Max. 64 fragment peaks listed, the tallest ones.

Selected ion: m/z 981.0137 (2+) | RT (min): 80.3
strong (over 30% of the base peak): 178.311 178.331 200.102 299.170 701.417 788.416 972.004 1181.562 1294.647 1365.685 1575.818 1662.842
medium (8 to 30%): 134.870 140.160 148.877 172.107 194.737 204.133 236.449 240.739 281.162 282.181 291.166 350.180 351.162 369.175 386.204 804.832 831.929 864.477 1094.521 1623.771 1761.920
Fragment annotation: 172.107 -> a(2) | 200.102 -> b(2) | 204.133 -> y(2) | 281.162 -> b(3)-H2O | 282.181 -> internal PLA | 291.166 -> y(3) | 299.170 -> b(3) | 369.175 -> b(4)-NH3 | 386.204 -> b(4) | 701.417 -> y(7) | 788.416 -> y(15)²⁺ | 831.929 -> y(16)²⁺ | 864.477 -> y(8) | 972.004 -> prec-H2O²⁺ | 1094.521 -> y(10) | 1181.562 -> y(11) | 1294.647 -> y(12) | 1365.685 -> y(13) | 1575.818 -> y(15) | 1662.842 -> y(16) | 1761.920 -> y(17)
Potential peptides:
1. QAVSPLALSDDYPSLLSGK, 0.99
PTMs: none
Formula: C87H141N21O30
Calculated monoisotopic mass: 1960.0153 Da
Error: -1.3 ppm
Precursor neutral mass: 1960.013 Da

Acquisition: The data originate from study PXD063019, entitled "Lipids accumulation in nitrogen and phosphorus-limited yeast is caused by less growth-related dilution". The study's record names Yarrowia lipolytica and Rhodotorula toruloides. The proteins underwent trypsin digestion. Fragmentation = HCD.